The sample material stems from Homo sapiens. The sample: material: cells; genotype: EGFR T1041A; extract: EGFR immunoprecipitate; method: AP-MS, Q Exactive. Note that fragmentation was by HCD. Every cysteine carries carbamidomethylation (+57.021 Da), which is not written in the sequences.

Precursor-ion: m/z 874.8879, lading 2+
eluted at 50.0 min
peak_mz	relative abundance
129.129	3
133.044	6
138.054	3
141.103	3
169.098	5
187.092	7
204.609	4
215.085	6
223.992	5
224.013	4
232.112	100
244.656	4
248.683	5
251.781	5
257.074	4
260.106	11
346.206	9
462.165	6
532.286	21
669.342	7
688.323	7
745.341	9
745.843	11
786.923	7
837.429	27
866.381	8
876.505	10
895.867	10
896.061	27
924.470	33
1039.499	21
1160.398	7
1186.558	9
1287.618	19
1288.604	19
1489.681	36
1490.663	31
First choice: CVN(deam)STFDSPAHWAQK 0.99
Mods: deamidation on N3
Theoretical neutral mass: 1747.7624 Da
Neutral mass: 1747.761 Da
Stretches of unproven order: C1-V2, N3-S4, P9-A10, A13-K15
Fragment ions:
133.044: a1
141.103: internal PA-CO
169.098: internal PA
232.112: a2
260.106: b2
346.206: y3
462.165: b4
532.286: y4
669.342: y5
745.341: y13^2+
745.843: y13^2+ M+1
837.429: y7
866.381: prec-NH3^2+
924.470: y8
1039.499: y9
1186.558: y10
1287.618: y11
1489.681: y13